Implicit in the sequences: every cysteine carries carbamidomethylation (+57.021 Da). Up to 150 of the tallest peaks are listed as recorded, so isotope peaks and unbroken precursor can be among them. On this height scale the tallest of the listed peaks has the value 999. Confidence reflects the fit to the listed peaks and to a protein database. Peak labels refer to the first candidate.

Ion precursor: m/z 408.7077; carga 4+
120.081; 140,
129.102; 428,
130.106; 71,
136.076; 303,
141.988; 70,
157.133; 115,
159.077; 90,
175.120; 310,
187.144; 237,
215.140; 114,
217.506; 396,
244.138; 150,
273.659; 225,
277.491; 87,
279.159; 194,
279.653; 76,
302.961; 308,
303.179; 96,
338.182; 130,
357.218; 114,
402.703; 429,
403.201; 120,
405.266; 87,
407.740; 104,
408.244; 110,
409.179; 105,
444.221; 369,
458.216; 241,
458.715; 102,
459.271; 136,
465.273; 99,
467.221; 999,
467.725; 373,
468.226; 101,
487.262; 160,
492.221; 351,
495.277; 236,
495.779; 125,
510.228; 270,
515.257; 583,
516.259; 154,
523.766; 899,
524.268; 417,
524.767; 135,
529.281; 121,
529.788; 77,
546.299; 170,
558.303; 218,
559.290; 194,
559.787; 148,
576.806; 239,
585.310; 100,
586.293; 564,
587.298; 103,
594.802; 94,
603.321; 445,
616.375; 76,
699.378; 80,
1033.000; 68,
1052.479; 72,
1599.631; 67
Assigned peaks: 175.12 y1, 303.18 y2, 459.27 y3, 273.66 y4^2, 338.18 y5^2, 402.70 y6^2, 467.22 y7^2, 523.77 y8^2, 559.29 y9^2, 594.80 y10^2, 244.14 b2, 444.22 b4, 515.26 b5, 586.29 b6, 699.38 b7, 529.28 y4-NH3, 458.22 y7-H2O^2, 487.26 a5, 558.30 a6, 403.20 y6^2 isotope, 458.72 y7-H2O^2 isotope, 467.73 y7^2 isotope, 468.23 y7^2 2nd isotope, 516.26 b5 isotope, 524.27 y8^2 isotope, 524.77 y8^2 2nd isotope, 559.79 y9^2 isotope, 587.30 b6 isotope
What it could be: {"SRAEAALEEESRQR": "confident, 99%"}
Mods: none
Chemical formula: C64H110N24O26
Precursor error: -0.4 ppm
Explained intensity: 58%
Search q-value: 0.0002
Protein match: SWI/SNF-related matrix-associated actin-dependent regulator of chromatin subfamily E member 1 (SMARCE1, Q969G3)
Species: Homo sapiens
Order not fixed by the main ion series: S1-R2, A3-E4

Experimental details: Species of origin: Homo sapiens. Conditions of this sample: strain: HEK293; material: cells; extract: FLAG immunoprecipitation. Peptides were generated by digestion with trypsin. Mass spectrometer Q Exactive HF, fragmentation HCD.